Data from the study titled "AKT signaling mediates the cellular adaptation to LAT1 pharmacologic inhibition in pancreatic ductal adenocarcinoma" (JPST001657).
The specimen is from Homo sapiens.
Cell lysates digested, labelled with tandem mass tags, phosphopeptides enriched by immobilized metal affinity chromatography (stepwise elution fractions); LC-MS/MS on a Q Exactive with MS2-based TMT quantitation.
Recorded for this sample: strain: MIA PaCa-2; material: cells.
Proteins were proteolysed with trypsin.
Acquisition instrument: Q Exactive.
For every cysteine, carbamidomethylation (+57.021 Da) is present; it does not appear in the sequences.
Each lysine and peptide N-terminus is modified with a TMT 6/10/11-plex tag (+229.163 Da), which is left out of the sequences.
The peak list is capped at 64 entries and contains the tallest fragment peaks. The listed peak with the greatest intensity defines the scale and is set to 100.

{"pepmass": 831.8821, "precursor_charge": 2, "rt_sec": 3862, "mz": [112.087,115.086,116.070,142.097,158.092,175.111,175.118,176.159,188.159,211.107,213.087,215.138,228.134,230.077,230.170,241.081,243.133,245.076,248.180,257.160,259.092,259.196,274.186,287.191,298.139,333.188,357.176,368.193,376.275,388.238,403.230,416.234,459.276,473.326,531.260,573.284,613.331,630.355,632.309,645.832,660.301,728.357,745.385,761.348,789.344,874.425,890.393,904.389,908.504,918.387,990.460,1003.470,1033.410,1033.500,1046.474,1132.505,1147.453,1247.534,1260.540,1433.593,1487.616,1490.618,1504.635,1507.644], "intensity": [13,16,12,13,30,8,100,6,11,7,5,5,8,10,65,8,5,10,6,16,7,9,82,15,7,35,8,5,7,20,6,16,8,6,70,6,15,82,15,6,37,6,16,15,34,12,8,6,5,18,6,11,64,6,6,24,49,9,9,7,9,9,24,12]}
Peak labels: R-NH3 immonium (112.087); y1-NH3 (158.092); y1 (175.118); LE-CO internal (215.138); NL internal (228.134); N(deam)N internal (230.077); cleaved tag (230.170); EE-H2O internal (241.081); LE internal (243.133); ED internal (245.076); y2-NH3 (257.160); EE internal (259.092); a1 (259.196); y2 (274.186); b1 (287.191); NLE internal (357.176); a2 (388.238); y3 (403.230); b2 (416.234); b3 (531.260); y5-NH3 (613.331); y5 (630.355); a4 (632.309); b4 (660.301); y6-NH3 (728.357); y6 (745.385); a5 (761.348); b5 (789.344); y7 (874.425); a6 (890.393); b6 (918.387); y8 (1003.470); b7 (1033.410); y9 (1132.505); b8 (1147.453); y10 (1247.534); b9 (1260.540)
Interpretation: GEDEEEN(deam)NLEVR (confidence 99%)
Chemical formula: C64[13C]4H108N17[15N]O30 | Intensity explained: 78% | Cleavages seen: 11 of 11 | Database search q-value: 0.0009 | Source protein: Dolichyl-diphosphooligosaccharide--protein glycosyltransferase subunit 1 (RPN1, P04843) | Residues: 90-101 | Neutral mass: 1661.750 Da | Order taken from the database: none